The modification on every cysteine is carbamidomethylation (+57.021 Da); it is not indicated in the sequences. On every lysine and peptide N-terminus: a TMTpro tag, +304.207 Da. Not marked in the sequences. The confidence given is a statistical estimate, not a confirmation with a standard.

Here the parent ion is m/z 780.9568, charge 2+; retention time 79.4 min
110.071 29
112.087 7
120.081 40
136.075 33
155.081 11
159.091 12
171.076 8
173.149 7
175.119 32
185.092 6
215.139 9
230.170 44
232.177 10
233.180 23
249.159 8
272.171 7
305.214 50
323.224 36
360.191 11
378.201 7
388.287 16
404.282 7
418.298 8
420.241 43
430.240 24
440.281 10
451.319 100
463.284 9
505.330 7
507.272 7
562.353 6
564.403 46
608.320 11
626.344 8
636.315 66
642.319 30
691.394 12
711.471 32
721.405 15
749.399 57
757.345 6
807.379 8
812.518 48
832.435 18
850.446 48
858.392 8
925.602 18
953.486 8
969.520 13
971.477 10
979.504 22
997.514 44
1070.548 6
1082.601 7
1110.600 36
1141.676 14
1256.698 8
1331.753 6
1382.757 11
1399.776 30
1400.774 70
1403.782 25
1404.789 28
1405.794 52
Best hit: DSEITFIK
Chance of being right: 0.99
Molecular formula: C59[13C]14H119N11[15N]4O21
Monoisotopic mass: 1559.9056 Da
Error: -4.2 ppm
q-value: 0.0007
Organism: Homo sapiens
Measured neutral mass: 1559.899 Da
Order not shown by the fragments: none
What each peak is:
451.319 → y1
636.315 → b3
749.399 → b4
305.214 → cleaved tag
812.518 → y4
850.446 → b5
564.403 → y2
997.514 → b6
420.241 → b1
120.081 → imm(F)
1110.600 → b7
711.471 → y3
979.504 → b6-H2O
832.435 → b5-H2O
925.602 → y5
721.405 → a4
1141.676 → y7
969.520 → a6
608.320 → a3
215.139 → internal-IT
507.272 → b2
1082.601 → a7

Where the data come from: The biological material was derived from Homo sapiens. Enzyme: trypsin. Instrument used: Orbitrap Exploris 480. Fragmentation used: HCD.